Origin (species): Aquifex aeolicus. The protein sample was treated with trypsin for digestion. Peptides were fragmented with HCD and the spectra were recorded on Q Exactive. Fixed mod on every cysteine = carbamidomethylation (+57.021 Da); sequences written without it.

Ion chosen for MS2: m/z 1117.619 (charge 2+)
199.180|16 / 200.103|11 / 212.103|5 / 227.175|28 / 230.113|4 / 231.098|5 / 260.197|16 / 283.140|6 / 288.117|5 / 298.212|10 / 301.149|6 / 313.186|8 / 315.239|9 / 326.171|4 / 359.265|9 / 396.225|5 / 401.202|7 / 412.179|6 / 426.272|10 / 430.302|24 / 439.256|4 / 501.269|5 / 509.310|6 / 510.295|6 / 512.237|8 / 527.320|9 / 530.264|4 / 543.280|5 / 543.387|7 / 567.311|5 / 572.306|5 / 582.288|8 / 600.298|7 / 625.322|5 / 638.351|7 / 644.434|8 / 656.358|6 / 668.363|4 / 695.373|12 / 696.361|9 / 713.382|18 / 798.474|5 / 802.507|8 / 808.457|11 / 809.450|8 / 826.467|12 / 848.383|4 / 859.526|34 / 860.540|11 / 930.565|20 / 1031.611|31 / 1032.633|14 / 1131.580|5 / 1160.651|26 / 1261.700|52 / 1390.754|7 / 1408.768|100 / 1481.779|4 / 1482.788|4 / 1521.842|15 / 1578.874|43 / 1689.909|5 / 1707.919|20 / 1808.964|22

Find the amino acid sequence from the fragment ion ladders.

The 2+ precursor at m/z 1117.619 corresponds to a neutral mass of 2233.223 Da.

In the y series, reading runs from the C-terminus and begins at water plus a proton (19.018):
y2 260.197: +241.179 = a gap (could be K + L/I, in either order)
y3 359.265: +99.068 = V
y4 430.302: +71.037 = A
y5 543.387: +113.085 = L/I
y6 644.434: +101.047 = T
y8 802.507: +158.073 = a gap (could be A + S, or G + T, in either order)
y9 859.526: +57.019 = G
y10 930.565: +71.039 = A
y11 1031.611: +101.046 = T
y12 1160.651: +129.040 = E
y13 1261.700: +101.049 = T
y14 1408.768: +147.068 = F
y15 1521.842: +113.074 = L/I
y16 1578.874: +57.032 = G
y17 1707.919: +129.045 = E
y18 1808.964: +101.045 = T
From the final y ion to the full peptide (MH+): 425.27 = a stretch of undetermined residues

b ions: N-terminus first, starting mass one proton (1.007):
b2 227.175: +226.168 = maybe L/I + L/I
b3 298.212: +71.037 = A
b4 426.272: +128.060 = Q
b5 527.320: +101.048 = T
b6 656.358: +129.038 = E
b7 713.382: +57.024 = G
b8 826.467: +113.085 = L/I

What the steps support is (226.168 Da)AQTEGLFTETAG(158.073 Da)TLAV(241.179 Da); they leave the rest open. Read L as L or I.

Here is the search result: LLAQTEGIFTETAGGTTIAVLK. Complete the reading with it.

226.168: LL, 226.168 by calculation
158.073: GT, 158.069 by calculation
241.179: LK, 241.179 by calculation
Calculated mass 2233.221 Da; observed 2233.223 Da.

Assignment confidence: 99%
Peak labels:
| m/z | ion |
|---|---|
| 1408.768 | y(14) |
| 1261.700 | y(13) |
| 1578.874 | y(16) |
| 859.526 | y(9) |
| 1031.611 | y(11) |
| 227.175 | b(2) |
| 1160.651 | y(12) |
| 430.302 | y(4) |
| 1808.964 | y(18) |
| 1707.919 | y(17) |
| 930.565 | y(10) |
| 713.382 | b(7) |
| 260.197 | y(2) |
| 199.180 | a(2) |
| 1521.842 | y(15) |
| 826.467 | b(8) |
| 695.373 | b(7)-H2O |
| 808.457 | b(8)-H2O |
| 200.103 | int(AQ) |
| 426.272 | b(4) |
| 298.212 | b(3) |
| 696.361 | b(7)-NH3 |
| 359.265 | y(3) |
| 527.320 | b(5) |
| 644.434 | y(6) |
| 313.186 | int(LAQ) |
| 802.507 | y(8) |
| 543.387 | y(5) |
| 1390.754 | y(14)-H2O |
| 401.202 | int(TEGI) |
| 638.351 | b(6)-H2O |
| 283.140 | int(AQT-H2O) |
| 656.358 | b(6) |
| 301.149 | int(AQT) |
| 510.295 | b(5)-NH3 |
| 509.310 | b(5)-H2O |
| 288.117 | int(TEG) |
| 212.103 | int(QT-H2O) |
| 1689.909 | y(17)-H2O |
| 231.098 | int(TE) |
| 798.474 | a(8) |
| 230.113 | int(QT) |